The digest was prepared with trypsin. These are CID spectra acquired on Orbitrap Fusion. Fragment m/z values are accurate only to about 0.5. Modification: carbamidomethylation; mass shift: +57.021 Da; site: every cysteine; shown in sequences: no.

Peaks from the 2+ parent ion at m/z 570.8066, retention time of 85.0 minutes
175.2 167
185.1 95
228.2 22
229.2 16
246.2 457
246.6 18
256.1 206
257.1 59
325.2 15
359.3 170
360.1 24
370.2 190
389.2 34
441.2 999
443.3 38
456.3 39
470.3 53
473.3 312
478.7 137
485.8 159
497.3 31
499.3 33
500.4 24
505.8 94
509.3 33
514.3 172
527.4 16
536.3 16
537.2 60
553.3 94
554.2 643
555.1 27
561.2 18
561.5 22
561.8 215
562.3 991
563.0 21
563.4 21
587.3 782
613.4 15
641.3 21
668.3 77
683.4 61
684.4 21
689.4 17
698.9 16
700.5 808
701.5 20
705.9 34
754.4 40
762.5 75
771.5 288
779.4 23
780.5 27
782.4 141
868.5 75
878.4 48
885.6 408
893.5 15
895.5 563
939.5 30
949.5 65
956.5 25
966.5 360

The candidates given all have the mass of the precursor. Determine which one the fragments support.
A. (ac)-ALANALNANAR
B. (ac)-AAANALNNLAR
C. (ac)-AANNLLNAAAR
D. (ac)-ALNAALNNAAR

Answer: B ((ac)-AAANALNNLAR). Count the b and y ions that match: 6 for A, 21 for B, 8 for C and 5 for D.

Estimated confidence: 99%
Ions assigned:
ion	m/z
y1	175.2
b2	185.1
y2	246.2
b3	256.1
y3	359.3
y3 isotope	360.1
b4	370.2
b5	441.2
y8²⁺	443.3
y4-NH3	456.3
y4	473.3
y9²⁺	478.7
y10²⁺	514.3
b6-H2O	536.3
b6-NH3	537.2
b6	554.2
b6 isotope	555.1
p-H2O²⁺	561.8
y5	587.3
b7	668.3
y6-NH3	683.4
y6-NH3 isotope	684.4
y6	700.5
y6 isotope	701.5
y7	771.5
b8	782.4
y8-NH3	868.5
b9-NH3	878.4
y8	885.6
b9	895.5
y9-NH3	939.5
b10-NH3	949.5
y9	956.5
b10	966.5